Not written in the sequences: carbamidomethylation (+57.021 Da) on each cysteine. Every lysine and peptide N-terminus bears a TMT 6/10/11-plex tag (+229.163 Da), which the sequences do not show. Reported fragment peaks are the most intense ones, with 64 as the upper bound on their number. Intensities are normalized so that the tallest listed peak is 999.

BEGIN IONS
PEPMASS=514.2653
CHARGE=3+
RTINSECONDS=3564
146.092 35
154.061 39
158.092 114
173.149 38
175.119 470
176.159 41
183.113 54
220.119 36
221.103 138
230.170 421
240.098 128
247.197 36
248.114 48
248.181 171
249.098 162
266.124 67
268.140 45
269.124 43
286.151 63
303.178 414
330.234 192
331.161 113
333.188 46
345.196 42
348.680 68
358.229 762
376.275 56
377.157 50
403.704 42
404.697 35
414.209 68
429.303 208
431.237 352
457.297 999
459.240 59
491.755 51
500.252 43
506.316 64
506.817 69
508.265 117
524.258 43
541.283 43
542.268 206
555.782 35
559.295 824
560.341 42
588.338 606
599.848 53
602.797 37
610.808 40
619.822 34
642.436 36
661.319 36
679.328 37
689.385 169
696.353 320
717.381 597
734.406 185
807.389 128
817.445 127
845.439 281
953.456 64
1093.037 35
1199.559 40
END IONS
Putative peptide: QVMEQHQQQR
Confidence: secure, 99%
Formula: C60[13C]4H106N21[15N]O20S
Theoretical neutral mass: 1539.7779 Da
Precursor error: -2.5 ppm
Intensity explained: 79%
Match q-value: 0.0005
Protein match: Ena/VASP-like protein (EVL, Q9UI08)
Measured neutral mass: 1539.774 Da
Ions assigned: 158.09 -> y1-NH3, 175.12 -> y1, 230.17 -> whole tag, 266.12 -> internal QH, 286.15 -> y2-NH3, 303.18 -> y2, 330.23 -> a1, 348.68 -> y5 2+, 358.23 -> b1, 414.21 -> y3-NH3, 429.30 -> a2, 431.24 -> y3, 457.30 -> b2, 491.76 -> b6 2+, 508.27 -> p-H2O 3+, 541.28 -> y4-H2O, 542.27 -> y4-NH3, 555.78 -> b7 2+, 559.30 -> y4, 560.34 -> a3, 588.34 -> b3, 610.81 -> b8-H2O 2+, 679.33 -> y5-NH3, 689.39 -> a4, 696.35 -> y5, 717.38 -> b4, 807.39 -> y6-NH3, 817.45 -> a5, 845.44 -> b5, 953.46 -> y7

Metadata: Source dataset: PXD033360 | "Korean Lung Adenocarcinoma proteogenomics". Sample from Homo sapiens. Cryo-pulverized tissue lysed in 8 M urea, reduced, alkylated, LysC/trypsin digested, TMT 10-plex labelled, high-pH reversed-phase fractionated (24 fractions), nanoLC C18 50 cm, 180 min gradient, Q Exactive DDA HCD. Experimental condition: material: lung tissue; clinical group: never-smoker lung adenocarcinoma without EGFR or ALK alteration; extract: tryptic peptides, high-pH reversed-phase fraction, global proteome; fraction: 2. Protease for the digest: trypsin. Instrument: Q Exactive (fragmentation by HCD).